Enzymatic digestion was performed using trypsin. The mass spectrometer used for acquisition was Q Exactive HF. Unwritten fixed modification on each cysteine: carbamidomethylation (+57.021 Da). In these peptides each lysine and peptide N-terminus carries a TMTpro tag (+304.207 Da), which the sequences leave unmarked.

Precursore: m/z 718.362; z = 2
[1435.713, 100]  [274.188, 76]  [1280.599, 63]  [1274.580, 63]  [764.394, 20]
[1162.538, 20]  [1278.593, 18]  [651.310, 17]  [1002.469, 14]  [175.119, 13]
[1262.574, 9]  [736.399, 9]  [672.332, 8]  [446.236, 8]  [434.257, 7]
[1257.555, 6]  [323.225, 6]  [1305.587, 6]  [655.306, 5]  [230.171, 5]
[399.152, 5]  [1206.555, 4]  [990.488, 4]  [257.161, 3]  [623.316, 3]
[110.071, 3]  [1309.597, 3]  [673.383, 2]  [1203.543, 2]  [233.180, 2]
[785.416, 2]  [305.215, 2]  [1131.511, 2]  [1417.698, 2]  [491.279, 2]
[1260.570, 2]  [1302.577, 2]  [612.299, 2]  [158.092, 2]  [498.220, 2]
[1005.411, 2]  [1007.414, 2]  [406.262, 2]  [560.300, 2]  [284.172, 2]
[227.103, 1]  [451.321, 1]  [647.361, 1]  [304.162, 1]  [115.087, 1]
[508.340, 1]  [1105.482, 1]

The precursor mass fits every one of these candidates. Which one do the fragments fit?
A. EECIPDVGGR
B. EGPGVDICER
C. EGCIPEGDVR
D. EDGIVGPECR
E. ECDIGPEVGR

It's C: EGCIPEGDVR. How many b and y ions does each candidate match? 3 for A, 5 for B, 12 for C, 3 for D and 3 for E.

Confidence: 99%
Explained peaks:
| m/z | ion |
|---|---|
| 1435.713 | p |
| 274.188 | y2 |
| 764.394 | b4 |
| 1162.538 | b8 |
| 651.310 | b3 |
| 1002.469 | y9 |
| 175.119 | y1 |
| 736.399 | a4 |
| 672.332 | y6 |
| 446.236 | y4 |
| 434.257 | b1 |
| 655.306 | y6-NH3 |
| 399.152 | PEGD internal |
| 990.488 | b6 |
| 257.161 | y2-NH3 |
| 623.316 | a3 |
| 785.416 | y7 |
| 305.215 | intact tag |
| 491.279 | b2 |
| 158.092 | y1-NH3 |
| 498.220 | PEGDV internal |
| 406.262 | a1 |